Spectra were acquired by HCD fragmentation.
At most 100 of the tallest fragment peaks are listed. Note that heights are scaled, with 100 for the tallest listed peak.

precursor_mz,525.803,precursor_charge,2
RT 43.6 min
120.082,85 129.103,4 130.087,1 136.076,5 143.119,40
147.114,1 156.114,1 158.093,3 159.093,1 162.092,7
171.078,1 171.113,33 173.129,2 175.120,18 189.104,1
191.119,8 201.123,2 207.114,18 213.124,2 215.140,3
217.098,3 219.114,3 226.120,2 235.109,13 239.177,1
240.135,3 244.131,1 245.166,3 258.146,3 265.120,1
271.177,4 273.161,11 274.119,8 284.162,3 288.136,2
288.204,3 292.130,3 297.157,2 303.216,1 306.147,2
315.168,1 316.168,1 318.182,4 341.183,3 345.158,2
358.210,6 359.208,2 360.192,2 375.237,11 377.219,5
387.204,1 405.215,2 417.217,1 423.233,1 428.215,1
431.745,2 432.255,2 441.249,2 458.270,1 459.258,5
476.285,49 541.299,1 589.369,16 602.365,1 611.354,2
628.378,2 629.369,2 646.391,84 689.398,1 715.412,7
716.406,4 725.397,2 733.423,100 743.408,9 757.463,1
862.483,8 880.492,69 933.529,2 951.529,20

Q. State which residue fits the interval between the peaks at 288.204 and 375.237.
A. Difference 87.033, in line with serine (S) (residue mass 87.032).

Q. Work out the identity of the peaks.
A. [(175.12, "y1"), (288.20, "y2"), (375.24, "y3"), (476.29, "y4"), (589.37, "y5"), (646.39, "y6"), (733.42, "y7"), (880.49, "y8"), (951.53, "y9"), (171.11, "b2"), (318.18, "b3"), (405.22, "b4"), (158.09, "y1-NH3"), (271.18, "y2-NH3"), (358.21, "y3-NH3"), (458.27, "y4-H2O"), (459.26, "y4-NH3"), (628.38, "y6-H2O"), (629.37, "y6-NH3"), (715.41, "y7-H2O"), (862.48, "y8-H2O"), (431.75, "y8-H2O 2+"), (387.20, "b4-H2O"), (143.12, "a2"), (377.22, "a4"), (173.13, "int. SL-CO"), (191.12, "int. AF-CO"), (201.12, "int. SL"), (207.11, "int. FS-CO"), (215.14, "int. IT"), (217.10, "int. FS-H2O"), (219.11, "int. AF"), (235.11, "int. FS"), (240.14, "int. SGI-H2O"), (258.15, "int. SGI"), (274.12, "int. FSG-H2O"), (288.14, "int. AFS-H2O"), (292.13, "int. FSG"), (306.15, "int. AFS"), (120.08, "F immonium")]

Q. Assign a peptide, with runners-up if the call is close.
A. VAFSGITSLR (prob. 0.99)

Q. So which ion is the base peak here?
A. The identity of the m/z 733.423 peak is y7: the last 7 residues (SGITSLR), charge 1+.

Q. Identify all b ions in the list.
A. b2, b3 and b4.